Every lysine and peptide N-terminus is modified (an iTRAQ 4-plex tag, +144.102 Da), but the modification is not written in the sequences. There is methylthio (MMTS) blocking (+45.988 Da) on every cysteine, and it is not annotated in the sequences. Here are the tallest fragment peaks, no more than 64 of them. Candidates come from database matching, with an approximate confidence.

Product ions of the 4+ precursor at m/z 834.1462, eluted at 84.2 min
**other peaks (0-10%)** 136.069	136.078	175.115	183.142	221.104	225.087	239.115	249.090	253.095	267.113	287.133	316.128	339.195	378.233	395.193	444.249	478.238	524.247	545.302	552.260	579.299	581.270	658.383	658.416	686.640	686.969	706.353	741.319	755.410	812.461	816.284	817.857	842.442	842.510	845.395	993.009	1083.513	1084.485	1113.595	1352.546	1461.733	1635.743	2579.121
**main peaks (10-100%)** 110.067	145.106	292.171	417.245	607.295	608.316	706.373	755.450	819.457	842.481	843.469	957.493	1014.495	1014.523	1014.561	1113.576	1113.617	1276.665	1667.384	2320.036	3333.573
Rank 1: FWEVICDEHGIDHTGQYVGDSPLQLER
Assignment confidence: 0.99
Formula: C144[13C]3H217N38[15N]O46S2; Theoretical neutral mass: 3332.5352 Da; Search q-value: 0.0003; Precursor neutral mass: 3332.556 Da; Stretches of unproven order: F1-E3, C6-H9, G10-D12, H13-T14, G15-Q16, L25-R27
Annotated peaks: [(136.078, "Y immonium"), (221.104, "int. HT-H2O"), (239.115, "int. HT"), (253.095, "int. DH"), (287.133, "y2-NH3"), (316.128, "int. WE"), (417.245, "y3"), (545.302, "y4"), (579.299, "a3"), (607.295, "b3"), (658.383, "y5"), (686.640, "b16+++"), (686.969, "b16+++ 13C"), (706.373, "b4"), (755.450, "y6"), (817.857, "b12++"), (819.457, "b5"), (842.481, "y7"), (957.493, "y8"), (993.009, "y18++"), (1014.523, "y9"), (1113.595, "y10"), (1276.665, "y11"), (1461.733, "y13"), (2320.036, "b18"), (2579.121, "b21"), (3333.573, "precursor")]

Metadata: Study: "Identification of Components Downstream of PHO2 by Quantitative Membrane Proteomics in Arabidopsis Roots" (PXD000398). The sample was sourced from Arabidopsis thaliana. Recorded for this sample: material: root; fraction: SCX fraction 48. Cleaved with trypsin. The mass spectrometer used for acquisition was TripleTOF 5600.